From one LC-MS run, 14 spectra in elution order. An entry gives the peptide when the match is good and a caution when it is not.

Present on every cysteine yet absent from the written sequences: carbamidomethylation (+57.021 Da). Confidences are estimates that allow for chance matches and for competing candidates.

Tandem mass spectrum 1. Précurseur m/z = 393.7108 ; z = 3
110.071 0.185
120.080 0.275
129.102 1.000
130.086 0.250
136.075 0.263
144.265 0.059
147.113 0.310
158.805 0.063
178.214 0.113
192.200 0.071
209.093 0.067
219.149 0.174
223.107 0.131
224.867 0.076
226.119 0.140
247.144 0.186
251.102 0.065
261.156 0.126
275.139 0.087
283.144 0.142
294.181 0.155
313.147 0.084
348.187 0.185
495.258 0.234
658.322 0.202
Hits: no confident match
Observed mass: 1178.111 Da

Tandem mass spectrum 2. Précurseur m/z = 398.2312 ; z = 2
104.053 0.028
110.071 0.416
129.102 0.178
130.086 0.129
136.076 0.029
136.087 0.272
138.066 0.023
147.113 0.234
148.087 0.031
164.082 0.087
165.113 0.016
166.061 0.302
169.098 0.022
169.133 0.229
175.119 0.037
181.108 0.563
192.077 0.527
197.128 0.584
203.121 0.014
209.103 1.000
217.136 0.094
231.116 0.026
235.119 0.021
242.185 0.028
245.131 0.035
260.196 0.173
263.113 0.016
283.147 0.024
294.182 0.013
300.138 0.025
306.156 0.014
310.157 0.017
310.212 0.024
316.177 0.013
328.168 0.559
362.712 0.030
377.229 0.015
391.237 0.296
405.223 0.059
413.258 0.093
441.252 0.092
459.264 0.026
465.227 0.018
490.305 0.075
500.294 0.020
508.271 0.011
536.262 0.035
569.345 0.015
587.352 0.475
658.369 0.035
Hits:
- AHPVMLK	0.99
Observed mass: 794.448 Da
Annotated peaks: 147.113 [y1], 260.196 [y2], 391.237 [y3], 490.305 [y4], 587.352 [y5], 294.182 [y5(2+)], 362.712 [y6(2+)], 209.103 [b2], 306.156 [b3], 405.223 [b4], 536.262 [b5], 129.102 [y1-H2O], 130.086 [y1-NH3], 242.185 [y2-H2O], 181.108 [a2], 377.229 [a4], 508.271 [a5], 169.133 [PV-CO internal], 197.128 [PV internal], 203.121 [VM-CO internal], 217.136 [ML-CO internal], 231.116 [VM internal], 235.119 [HP internal], 245.131 [ML internal], 328.168 [PVM internal], 441.252 [PVML internal], 465.227 [HPVM internal], 104.053 [imm. M], 110.071 [imm. H]

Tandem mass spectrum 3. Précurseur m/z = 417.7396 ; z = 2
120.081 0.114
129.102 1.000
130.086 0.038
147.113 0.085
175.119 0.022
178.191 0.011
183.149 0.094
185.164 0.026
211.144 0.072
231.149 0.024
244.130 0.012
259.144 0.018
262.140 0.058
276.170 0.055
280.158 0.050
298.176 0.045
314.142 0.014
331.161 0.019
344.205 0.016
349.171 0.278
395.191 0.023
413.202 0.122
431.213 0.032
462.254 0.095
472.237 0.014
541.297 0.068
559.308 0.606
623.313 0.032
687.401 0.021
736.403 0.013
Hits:
- FKPLSDK	0.95
Observed mass: 833.465 Da
Annotated peaks: 147.113 [y1], 262.140 [y2], 349.171 [y3], 462.254 [y4], 559.308 [y5], 280.158 [y5(2+)], 687.401 [y6], 344.205 [y6(2+)], 276.170 [b2], 129.102 [y1-H2O], 130.086 [y1-NH3], 244.130 [y2-H2O], 331.161 [y3-H2O], 541.297 [y5-H2O], 259.144 [b2-NH3], 183.149 [PL-CO internal], 211.144 [PL internal], 298.176 [PLS internal], 413.202 [PLSD internal], 120.081 [imm. F]

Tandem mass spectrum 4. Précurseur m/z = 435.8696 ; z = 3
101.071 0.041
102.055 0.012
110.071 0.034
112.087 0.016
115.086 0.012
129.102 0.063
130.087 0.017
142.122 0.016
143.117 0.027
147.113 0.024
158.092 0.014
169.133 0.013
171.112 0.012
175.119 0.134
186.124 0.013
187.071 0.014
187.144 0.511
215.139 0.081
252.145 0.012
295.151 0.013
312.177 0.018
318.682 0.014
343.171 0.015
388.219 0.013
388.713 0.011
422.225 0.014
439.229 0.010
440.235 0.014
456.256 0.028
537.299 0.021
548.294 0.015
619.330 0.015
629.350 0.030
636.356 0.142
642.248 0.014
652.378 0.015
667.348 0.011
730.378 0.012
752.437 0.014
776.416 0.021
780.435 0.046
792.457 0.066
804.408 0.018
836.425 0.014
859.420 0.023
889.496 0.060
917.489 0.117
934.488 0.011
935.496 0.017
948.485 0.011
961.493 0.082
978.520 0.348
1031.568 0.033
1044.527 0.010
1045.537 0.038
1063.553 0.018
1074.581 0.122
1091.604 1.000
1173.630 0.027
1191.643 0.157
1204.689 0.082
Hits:
- RQHELFCCR	0.25
Observed mass: 1304.587 Da
Annotated peaks: 175.119 [y1], 642.248 [y4], 422.225 [b3], 158.092 [y1-NH3], 101.071 [imm. Q], 102.055 [imm. E], 110.071 [imm. H], 112.087 [imm. R-NH3]

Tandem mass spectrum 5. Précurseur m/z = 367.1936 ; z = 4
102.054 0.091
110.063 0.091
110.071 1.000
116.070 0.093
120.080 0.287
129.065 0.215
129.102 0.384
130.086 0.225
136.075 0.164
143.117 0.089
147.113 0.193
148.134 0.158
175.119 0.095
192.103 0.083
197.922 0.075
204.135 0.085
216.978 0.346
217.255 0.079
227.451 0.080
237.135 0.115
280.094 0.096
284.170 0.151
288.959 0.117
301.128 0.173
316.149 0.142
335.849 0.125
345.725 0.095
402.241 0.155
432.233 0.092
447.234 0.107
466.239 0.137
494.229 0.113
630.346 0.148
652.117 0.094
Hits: no reliable match
Observed mass: 1464.745 Da

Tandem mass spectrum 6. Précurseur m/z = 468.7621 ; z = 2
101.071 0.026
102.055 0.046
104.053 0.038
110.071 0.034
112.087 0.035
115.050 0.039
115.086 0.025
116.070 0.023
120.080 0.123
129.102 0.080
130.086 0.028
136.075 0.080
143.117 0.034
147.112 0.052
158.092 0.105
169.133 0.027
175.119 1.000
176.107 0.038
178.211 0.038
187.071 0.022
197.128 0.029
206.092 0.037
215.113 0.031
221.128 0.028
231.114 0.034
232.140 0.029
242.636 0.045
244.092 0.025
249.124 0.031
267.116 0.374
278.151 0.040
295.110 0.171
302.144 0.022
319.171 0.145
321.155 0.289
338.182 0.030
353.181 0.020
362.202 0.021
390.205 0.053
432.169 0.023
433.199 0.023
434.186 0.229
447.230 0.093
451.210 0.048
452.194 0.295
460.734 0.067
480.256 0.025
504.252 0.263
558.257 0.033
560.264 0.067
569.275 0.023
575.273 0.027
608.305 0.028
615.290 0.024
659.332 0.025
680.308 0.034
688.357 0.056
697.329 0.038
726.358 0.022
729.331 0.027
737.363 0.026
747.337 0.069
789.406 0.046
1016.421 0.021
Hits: no confident match
Observed mass: 935.510 Da

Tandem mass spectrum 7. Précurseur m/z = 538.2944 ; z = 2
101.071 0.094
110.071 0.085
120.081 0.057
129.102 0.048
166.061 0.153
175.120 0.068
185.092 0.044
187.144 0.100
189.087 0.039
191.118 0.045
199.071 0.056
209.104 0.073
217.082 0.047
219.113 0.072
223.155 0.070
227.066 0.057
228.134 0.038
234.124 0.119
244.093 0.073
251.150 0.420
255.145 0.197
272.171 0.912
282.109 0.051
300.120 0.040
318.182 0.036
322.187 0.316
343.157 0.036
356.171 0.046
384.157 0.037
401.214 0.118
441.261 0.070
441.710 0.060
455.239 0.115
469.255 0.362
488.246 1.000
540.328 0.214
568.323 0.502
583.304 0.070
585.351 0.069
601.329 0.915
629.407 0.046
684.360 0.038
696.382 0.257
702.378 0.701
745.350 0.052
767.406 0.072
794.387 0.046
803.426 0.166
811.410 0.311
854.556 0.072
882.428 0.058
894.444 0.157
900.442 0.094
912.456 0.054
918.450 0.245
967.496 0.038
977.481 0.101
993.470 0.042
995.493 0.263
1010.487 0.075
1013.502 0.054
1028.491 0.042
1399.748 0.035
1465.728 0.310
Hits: unknown
Observed mass: 1074.574 Da
A peptide near this m/z would explain some peaks: IHAFVQDTTLSEPR (3+), giving 175.120 [y1], 251.150 [b2], 272.171 [y2], 322.187 [b3], 401.214 [y3], 469.255 [b4], 488.246 [y4], 568.323 [b5], 601.329 [y5], 696.382 [b6], 702.378 [y6], 803.426 [y7], 811.410 [b7], 912.456 [b8], 918.450 [y8], 1013.502 [b9]

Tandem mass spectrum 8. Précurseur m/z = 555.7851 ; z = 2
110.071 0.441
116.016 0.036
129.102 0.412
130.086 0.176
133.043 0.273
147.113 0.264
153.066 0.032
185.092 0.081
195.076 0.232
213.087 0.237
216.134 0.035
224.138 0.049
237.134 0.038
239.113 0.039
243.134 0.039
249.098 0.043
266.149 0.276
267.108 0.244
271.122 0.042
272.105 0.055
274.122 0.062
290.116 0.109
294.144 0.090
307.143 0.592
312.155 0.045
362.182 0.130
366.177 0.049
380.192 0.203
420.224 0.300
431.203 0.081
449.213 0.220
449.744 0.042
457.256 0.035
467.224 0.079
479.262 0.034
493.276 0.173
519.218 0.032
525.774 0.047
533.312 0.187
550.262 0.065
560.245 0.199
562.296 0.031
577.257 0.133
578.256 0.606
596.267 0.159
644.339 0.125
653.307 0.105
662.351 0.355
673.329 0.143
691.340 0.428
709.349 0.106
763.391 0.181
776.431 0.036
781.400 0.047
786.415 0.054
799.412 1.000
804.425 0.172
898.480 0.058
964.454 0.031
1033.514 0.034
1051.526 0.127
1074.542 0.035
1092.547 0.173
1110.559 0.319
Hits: not identified
Observed mass: 1109.556 Da

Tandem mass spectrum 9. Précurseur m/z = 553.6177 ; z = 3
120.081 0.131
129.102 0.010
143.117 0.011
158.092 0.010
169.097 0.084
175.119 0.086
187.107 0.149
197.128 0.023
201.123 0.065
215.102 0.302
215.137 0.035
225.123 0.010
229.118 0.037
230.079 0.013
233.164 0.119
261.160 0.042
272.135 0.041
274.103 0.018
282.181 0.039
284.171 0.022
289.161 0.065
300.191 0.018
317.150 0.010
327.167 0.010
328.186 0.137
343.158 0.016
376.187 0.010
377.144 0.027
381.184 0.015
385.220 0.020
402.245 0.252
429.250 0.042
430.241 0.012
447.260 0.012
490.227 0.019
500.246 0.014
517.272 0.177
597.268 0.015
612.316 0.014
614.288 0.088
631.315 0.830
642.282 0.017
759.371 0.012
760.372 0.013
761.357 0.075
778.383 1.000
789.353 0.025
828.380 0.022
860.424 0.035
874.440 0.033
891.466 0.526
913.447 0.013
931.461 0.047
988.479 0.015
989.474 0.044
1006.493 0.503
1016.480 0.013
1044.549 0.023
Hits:
- ELTDGVIATFNVDHK	0.90
Observed mass: 1657.831 Da
Annotated peaks: 284.171 [y2], 612.316 [y5], 759.371 [y6], 860.424 [y7], 931.461 [y8], 1044.549 [y9], 129.102 [y1-H2O], 381.184 [y3-H2O], 913.447 [y8-H2O], 225.123 [b2-H2O], 215.137 [a2], 120.081 [imm. F]

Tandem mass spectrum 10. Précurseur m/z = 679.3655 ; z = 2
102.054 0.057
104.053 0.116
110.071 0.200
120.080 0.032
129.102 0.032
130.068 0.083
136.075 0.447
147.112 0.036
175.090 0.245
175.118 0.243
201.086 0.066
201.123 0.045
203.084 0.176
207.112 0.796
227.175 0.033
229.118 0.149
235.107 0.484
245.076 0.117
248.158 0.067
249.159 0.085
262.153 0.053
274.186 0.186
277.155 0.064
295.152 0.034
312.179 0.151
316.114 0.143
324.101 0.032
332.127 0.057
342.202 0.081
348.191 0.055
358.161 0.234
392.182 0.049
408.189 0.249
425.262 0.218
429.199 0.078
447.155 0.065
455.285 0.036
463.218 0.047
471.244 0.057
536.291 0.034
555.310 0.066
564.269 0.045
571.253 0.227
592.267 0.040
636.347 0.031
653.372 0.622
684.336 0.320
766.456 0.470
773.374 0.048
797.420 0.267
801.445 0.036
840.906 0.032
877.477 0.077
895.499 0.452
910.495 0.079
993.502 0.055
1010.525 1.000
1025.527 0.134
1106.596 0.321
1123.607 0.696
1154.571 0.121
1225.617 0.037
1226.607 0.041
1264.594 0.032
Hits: unknown
Observed mass: 1356.716 Da

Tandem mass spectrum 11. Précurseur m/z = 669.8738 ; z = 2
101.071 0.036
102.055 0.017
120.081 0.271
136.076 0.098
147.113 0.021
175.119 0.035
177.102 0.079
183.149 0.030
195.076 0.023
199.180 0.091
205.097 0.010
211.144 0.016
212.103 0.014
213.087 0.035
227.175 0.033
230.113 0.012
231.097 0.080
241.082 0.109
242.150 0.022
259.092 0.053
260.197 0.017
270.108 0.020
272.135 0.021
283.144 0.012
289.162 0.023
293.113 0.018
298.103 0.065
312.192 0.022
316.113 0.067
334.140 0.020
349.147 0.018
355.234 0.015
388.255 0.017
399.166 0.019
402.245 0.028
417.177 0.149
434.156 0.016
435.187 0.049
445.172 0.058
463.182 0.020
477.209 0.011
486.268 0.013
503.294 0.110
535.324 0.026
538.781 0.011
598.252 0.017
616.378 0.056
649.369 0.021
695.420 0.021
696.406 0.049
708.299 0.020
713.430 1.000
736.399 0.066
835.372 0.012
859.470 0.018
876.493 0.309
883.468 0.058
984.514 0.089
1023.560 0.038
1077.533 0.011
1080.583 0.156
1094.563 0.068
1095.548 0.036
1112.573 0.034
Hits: none found
Observed mass: 1337.733 Da

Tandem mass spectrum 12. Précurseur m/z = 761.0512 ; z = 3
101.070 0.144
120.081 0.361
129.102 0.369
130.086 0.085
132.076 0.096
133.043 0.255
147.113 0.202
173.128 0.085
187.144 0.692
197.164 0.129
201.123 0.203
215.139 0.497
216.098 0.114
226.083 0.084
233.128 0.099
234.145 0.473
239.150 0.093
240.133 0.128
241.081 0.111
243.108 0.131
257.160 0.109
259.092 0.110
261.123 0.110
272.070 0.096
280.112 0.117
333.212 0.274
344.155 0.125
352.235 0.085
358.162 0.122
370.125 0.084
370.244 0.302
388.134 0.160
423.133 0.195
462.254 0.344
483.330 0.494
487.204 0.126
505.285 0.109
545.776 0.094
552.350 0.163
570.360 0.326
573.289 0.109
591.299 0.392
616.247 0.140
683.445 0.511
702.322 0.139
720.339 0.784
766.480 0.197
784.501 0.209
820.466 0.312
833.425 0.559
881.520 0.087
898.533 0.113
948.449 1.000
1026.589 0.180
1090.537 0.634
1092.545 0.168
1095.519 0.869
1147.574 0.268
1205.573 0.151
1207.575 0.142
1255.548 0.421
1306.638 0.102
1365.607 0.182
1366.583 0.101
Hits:
- KQLLSLTNQCFDIEEEVSK	0.99
Observed mass: 2280.132 Da
Annotated peaks: 147.113 [y1], 234.145 [y2], 333.212 [y3], 462.254 [y4], 591.299 [y5], 720.339 [y6], 833.425 [y7], 948.449 [y8], 1095.519 [y9], 1255.548 [y10], 257.160 [b2], 370.244 [b3], 483.330 [b4], 570.360 [b5], 683.445 [b6], 898.533 [b8], 1026.589 [b9], 129.102 [y1-H2O], 130.086 [y1-NH3], 573.289 [y5-H2O], 702.322 [y6-H2O], 1365.607 [y11-H2O], 1366.583 [y11-NH3], 239.150 [b2-H2O], 240.133 [b2-NH3], 120.081 [b2-H2O(2+)], 352.235 [b3-H2O], 552.350 [b5-H2O], 766.480 [b7-H2O], 505.285 [b9-NH3(2+)], 173.128 [LS-CO internal], 187.144 [LT-CO internal], 201.123 [LS internal], 215.139 [LT internal], 216.098 [TN internal], 241.081 [EE-H2O internal], 243.108 [NQ internal], 259.092 [EE internal], 344.155 [TNQ internal], 358.162 [DIE internal], 370.125 [EEE-H2O internal], 388.134 [EEE internal], 423.133 [CFD internal], 487.204 [DIEE internal], 101.070 [imm. Q], 133.043 [imm. C(cam)]

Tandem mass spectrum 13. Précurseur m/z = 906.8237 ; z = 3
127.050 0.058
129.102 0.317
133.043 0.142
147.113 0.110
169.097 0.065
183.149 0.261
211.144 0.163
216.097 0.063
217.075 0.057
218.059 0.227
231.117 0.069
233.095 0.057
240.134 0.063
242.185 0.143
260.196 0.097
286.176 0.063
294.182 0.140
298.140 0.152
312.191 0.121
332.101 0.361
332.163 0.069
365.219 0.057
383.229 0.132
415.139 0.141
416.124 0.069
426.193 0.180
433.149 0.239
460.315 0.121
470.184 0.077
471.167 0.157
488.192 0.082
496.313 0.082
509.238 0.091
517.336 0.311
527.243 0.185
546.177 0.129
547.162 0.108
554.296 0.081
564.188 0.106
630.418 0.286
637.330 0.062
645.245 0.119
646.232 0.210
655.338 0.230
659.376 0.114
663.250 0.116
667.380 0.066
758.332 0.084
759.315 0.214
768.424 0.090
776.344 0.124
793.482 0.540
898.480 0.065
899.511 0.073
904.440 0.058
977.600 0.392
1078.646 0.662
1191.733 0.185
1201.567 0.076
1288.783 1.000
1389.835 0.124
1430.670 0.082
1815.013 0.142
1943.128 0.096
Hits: no peptide assigned
Observed mass: 2717.449 Da

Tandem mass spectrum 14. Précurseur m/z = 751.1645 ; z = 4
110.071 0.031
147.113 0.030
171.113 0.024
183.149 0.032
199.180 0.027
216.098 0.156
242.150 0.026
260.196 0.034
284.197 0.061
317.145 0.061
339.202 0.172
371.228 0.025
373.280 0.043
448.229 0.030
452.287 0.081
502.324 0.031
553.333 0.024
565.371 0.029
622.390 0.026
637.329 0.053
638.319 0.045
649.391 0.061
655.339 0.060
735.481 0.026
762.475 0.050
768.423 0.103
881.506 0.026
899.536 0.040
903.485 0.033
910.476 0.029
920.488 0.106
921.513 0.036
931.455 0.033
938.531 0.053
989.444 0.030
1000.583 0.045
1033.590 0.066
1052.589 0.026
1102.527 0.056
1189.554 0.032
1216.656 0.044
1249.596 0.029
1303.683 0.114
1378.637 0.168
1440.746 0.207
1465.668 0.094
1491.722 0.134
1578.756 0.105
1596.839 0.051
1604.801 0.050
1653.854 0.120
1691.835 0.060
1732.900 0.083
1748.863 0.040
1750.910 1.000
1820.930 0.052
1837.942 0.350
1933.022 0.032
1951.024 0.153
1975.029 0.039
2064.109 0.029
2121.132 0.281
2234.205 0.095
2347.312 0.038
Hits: no confident match
Observed mass: 3000.629 Da

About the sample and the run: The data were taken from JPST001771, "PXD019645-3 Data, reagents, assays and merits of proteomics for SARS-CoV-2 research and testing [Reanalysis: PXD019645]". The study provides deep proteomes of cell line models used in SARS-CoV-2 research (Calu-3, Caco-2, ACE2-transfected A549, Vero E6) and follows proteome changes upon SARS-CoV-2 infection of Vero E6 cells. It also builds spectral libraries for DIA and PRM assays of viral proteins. Cell lysates digested, peptides fractionated into many fractions (possibly stable isotope labelled), analysed by LC-MS/MS on an Orbitrap Fusion Lumos; reanalysed with MaxQuant. Sample conditions: material: cells. Digestion enzyme: trypsin. These spectra were measured on Orbitrap Fusion Lumos.